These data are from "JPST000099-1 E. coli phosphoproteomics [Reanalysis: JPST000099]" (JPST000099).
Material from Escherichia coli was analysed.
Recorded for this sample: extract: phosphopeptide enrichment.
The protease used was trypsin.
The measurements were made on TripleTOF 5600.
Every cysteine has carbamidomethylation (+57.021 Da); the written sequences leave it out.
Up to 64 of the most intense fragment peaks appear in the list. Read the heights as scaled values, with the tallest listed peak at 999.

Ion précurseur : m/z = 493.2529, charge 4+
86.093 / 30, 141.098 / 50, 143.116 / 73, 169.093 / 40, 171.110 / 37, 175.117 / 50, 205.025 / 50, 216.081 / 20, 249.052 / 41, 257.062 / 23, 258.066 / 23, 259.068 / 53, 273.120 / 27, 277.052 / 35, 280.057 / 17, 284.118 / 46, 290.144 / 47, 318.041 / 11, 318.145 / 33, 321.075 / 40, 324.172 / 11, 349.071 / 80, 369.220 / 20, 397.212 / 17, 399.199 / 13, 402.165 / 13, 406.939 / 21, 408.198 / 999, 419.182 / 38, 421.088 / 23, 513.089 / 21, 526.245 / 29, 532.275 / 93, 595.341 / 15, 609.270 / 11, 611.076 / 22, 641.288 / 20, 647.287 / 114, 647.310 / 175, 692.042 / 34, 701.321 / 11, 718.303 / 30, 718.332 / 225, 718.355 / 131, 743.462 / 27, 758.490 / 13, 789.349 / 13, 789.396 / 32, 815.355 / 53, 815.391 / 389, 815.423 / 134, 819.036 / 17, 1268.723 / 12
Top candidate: EMVGLANNNIVPAEDLDR
P(correct): 90%
Other possibilities: none close
PTMs: none; Molecular formula: C82H136N24O30S; Calculated mass: 1968.9575 Da; Mass error: +12.7 ppm; Bonds covered: 5 of 17; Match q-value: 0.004; Protein's organism: Escherichia coli; Observed mass: 1968.982 Da; Peptide ends: one end was not made by the enzyme; Residues whose order the peaks leave open: E1-V11, E14-L16
Peak assignments: 408.198 y7(2+), 815.391 y7, 718.332 y6, 647.310 y5, 143.116 internal GL-CO, 175.117 y1, 290.144 y2, 171.110 internal GL, 526.245 internal PAEDL, 273.120 y2-NH3, 399.199 y7-H2O(2+), 701.321 y6-NH3